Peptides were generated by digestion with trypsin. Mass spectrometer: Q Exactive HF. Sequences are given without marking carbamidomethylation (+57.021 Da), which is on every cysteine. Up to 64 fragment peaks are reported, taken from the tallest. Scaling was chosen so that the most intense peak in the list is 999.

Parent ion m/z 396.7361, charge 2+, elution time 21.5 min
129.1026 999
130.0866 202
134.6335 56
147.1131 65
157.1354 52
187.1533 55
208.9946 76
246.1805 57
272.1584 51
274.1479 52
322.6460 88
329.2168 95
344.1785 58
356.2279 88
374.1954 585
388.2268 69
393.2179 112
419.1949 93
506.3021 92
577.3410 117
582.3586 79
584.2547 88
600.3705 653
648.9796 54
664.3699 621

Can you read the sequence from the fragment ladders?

Neutral precursor mass: 791.458 Da, from m/z 396.7361 at charge 2+.

y series, read from the C-terminus, starting from water plus a proton (19.018):
y1 147.1131: +128.0953 = K
y2 246.1805: +99.0674 = V
y3 393.2179: +147.0374 = M(+15.99)
y4 506.3021: +113.0842 = L/I
y5 577.3410: +71.0389 = A
y6 664.3699: +87.0289 = S
The whole peptide (MH+) lies 128.10 above the last y ion, matching K

Matched to KSAIM(+15.99)VK, 791.458 Da calc. Note that the steps do not separate L from I.

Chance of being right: 0.99
Fragment annotation:
y1 147.1131
y2 246.1805
y3 393.2179
y4 506.3021
y5 577.3410
y6 664.3699
b5²⁺ 274.1479
y1-H2O 129.1026
y1-NH3 130.0866
y3-CH4SO 329.2168
y6-CH4SO 600.3705
b6-CH4SO 582.3586
precursor-NH3²⁺ 388.2268
int(SAI) 272.1584
int(SAIM(+15.99)) 419.1949